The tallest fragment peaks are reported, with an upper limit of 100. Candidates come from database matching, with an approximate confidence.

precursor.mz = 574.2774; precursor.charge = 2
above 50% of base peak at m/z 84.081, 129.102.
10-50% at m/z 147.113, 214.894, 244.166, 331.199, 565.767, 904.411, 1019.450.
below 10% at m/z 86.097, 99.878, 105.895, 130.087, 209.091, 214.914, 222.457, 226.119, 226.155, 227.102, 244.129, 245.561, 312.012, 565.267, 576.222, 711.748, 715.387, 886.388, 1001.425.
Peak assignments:
84.081 imm K-NH3
86.097 imm L/I
129.102 y1-H2O
130.087 y1-NH3
147.113 y1
226.119 b2-H2O
226.155 y2-H2O
227.102 b2-NH3
244.129 b2
244.166 y2
331.199 y3
565.267 precursor-H2O^2
565.767 precursor-NH3^2
886.388 b8-H2O
904.411 y8
1001.425 b9
1019.450 y9
Putative peptide: KDTDDIESPK
Estimated probability: 99%
Mods: none | Calculated mass: 1146.5404 Da | Precursor mass error: -0.2 ppm | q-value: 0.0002 | Protein match: LIM and calponin homology domains-containing protein 1 (LIMCH1, Q9UPQ0) | Location: 162-171 | Species: Homo sapiens | Order not fixed by the main ion series: T3-E7

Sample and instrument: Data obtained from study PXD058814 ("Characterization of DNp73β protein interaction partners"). Sample organism: Homo sapiens. Co-IP eluted from Sepharose beads in SDS/DTT; reduction, alkylation, SP3 bead clean-up and overnight trypsin digestion; peptides separated on Ultimate 3000 nanoLC and analysed by data-dependent acquisition on Q Exactive instruments. Enzyme used for proteolysis: trypsin. The instrument was Q Exactive HF, and the fragmentation method was HCD.